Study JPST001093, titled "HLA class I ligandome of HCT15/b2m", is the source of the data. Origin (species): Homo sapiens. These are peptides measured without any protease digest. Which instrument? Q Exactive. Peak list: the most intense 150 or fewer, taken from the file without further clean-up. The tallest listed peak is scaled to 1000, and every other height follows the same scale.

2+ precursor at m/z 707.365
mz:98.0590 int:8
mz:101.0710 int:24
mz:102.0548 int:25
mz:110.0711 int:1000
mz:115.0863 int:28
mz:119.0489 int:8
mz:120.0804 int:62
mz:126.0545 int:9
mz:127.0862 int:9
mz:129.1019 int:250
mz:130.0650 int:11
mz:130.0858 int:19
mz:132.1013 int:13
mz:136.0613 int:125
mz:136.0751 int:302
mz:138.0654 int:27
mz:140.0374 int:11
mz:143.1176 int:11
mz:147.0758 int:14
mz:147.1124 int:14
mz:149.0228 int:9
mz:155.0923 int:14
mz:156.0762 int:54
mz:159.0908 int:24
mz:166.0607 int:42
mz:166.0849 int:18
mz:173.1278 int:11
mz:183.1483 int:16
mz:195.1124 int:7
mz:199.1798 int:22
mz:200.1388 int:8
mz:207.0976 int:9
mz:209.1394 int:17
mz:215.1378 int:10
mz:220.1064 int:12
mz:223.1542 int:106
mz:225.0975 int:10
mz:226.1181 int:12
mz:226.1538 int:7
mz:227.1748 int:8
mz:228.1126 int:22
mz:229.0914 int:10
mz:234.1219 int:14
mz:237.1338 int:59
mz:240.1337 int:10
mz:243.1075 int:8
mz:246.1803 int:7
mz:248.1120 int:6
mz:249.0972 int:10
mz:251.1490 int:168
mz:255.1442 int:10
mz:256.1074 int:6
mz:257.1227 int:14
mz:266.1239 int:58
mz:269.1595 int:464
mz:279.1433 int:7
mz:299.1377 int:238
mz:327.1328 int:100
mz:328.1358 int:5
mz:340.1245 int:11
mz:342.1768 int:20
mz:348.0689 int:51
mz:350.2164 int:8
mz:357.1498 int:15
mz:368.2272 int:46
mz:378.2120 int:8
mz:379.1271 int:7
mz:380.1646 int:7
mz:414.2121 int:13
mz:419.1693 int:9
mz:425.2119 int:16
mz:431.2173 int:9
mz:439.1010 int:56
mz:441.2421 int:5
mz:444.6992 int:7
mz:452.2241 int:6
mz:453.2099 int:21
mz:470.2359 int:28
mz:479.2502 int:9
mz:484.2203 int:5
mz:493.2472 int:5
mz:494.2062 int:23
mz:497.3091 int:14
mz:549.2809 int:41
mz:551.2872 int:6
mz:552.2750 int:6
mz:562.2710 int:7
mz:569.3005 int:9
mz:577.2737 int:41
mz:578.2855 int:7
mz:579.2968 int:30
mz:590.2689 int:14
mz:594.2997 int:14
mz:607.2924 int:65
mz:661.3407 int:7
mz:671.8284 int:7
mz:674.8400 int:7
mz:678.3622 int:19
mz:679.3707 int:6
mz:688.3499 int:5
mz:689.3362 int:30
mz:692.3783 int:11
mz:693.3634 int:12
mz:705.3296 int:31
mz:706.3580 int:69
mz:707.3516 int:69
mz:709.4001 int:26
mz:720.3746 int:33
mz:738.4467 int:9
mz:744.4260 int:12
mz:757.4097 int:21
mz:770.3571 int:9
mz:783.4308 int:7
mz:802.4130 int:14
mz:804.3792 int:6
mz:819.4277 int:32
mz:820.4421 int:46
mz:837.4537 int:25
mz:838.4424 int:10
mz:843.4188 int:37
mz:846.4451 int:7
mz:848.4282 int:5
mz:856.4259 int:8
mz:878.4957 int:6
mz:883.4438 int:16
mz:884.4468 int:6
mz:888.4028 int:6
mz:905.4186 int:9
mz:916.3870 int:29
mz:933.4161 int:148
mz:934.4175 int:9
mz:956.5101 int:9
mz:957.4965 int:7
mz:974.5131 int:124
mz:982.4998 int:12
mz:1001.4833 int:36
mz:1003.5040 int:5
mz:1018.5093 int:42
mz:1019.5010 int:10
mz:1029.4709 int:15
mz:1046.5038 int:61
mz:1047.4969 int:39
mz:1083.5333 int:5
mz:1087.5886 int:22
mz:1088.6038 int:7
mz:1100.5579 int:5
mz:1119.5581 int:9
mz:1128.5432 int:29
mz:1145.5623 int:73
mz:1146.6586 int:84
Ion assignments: 132.1013 = y1 +L | 269.1595 = y2 +H | 368.2272 = y3 +V | 709.4001 = y6 +NNI | 837.4537 = y7 +Q | 974.5131 = y8 +H | 1087.5886 = y9 +L | 327.1328 = b2 +YY | 577.2737 = b4 +LH | 705.3296 = b5 +Q | 933.4161 = b7 +NN | 1046.5038 = b8 +I | 1145.5623 = b9 +V | 251.1490 = y2-H2O | 350.2164 = y3-H2O | 479.2502 = y8-NH3^2 | 916.3870 = b7-NH3 | 1029.4709 = b8-NH3 | 1128.5432 = b9-NH3 | 299.1377 = a2 | 549.2809 = a4 | 905.4186 = a7 | 1018.5093 = a8 | 209.1394 = VH-CO internal | 229.0914 = NN internal | 237.1338 = VH internal | 243.1075 = QN internal | 266.1239 = HQ internal | 342.1768 = NNI internal | 357.1498 = QNN internal | 380.1646 = HQN internal | 414.2121 = YLH internal | 441.2421 = NNIV internal | 470.2359 = QNNI internal | 493.2472 = LHQN internal | 494.2062 = HQNN internal | 101.0710 = imm(Q) | 110.0711 = imm(H) | 136.0751 = imm(Y) | 328.1358 = b2 isotope | 934.4175 = b7 isotope
Candidates:
#1 YYLHQNNIVHL - 0.99
PTMs: none
Explained intensity: 60%
Bonds covered: 8 of 10
Source protein: Serine/threonine-protein kinase 17B (STK17B, O94768)
Organism: Homo sapiens
Neutral mass: 1412.715 Da